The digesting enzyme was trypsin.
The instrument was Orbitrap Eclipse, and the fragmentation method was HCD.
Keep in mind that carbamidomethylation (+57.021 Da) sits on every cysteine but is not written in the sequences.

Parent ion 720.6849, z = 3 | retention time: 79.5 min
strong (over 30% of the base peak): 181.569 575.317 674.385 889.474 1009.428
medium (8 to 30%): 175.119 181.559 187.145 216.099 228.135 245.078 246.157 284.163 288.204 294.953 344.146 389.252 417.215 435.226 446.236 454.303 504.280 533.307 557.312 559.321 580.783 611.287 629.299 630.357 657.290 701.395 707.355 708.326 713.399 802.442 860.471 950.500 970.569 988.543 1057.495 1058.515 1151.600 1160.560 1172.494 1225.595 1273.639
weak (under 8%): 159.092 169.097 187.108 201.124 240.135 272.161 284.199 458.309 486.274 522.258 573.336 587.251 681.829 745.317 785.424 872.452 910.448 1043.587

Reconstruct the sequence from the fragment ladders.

The 3+ precursor at m/z 720.6849 corresponds to a neutral mass of 2159.033 Da.

y ladder from the C-terminus, baseline water + proton = 19.018:
y1 175.119: +156.101 = R
y2 288.204: +113.085 = L/I
y3 389.252: +101.048 = T
y4 504.280: +115.028 = D
y5 575.317: +71.037 = A
y6 674.385: +99.068 = V
y7 802.442: +128.057 = Q
y8 889.474: +87.032 = S
y9 988.543: +99.069 = V
y10 1151.600: +163.057 = Y
MH+ minus the last y ion: 1008.44 = an unread stretch

b series from the N-terminal end, starting value H+ (1.007):
b(n) 435.226: +434.219 = an unread stretch
b(n) 522.258: +87.032 = S
b(n) 708.326: +186.068 = a gap, perhaps W, or A + D, or E + G
b(n) 1009.428: +301.102 = a gap, perhaps D + W
b(n) 1172.494: +163.066 = Y

Result: (434.219 Da)S(186.068 Da)(301.102 Da)YVSQVADTLR, incomplete where a mass is shown. L = Leu or Ile.

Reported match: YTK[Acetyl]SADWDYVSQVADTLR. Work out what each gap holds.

434.219 = YTK[Acetyl] (calculated 434.217)
186.068 = AD (calculated 186.064)
301.102 = WD (calculated 301.106)
Total: 2159.017 Da calculated, 2159.033 Da from the precursor.

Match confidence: highly likely
Not ruled out: [Acetyl]-YTKSADWDYVSQVADTLR | less likely
Peaks accounted for (first sequence):
  889.47 y8
  575.32 y5
  674.39 y6
  1009.43 b8
  175.12 y1
  504.28 y4
  802.44 y7
  988.54 y9
  216.10 internal SQ
  389.25 y3
  417.22 b3-18
  228.14 internal QV
  708.33 b6
  1172.49 b9
  435.23 b3
  557.31 y5-18
  1151.60 y10
  288.20 y2
  169.10 internal VS-18
  187.11 internal VS
  785.42 y7-17
  159.09 imm(W)
  872.45 y8-17
  272.16 internal TK[Acetyl]
  522.26 b4
  486.27 y4-18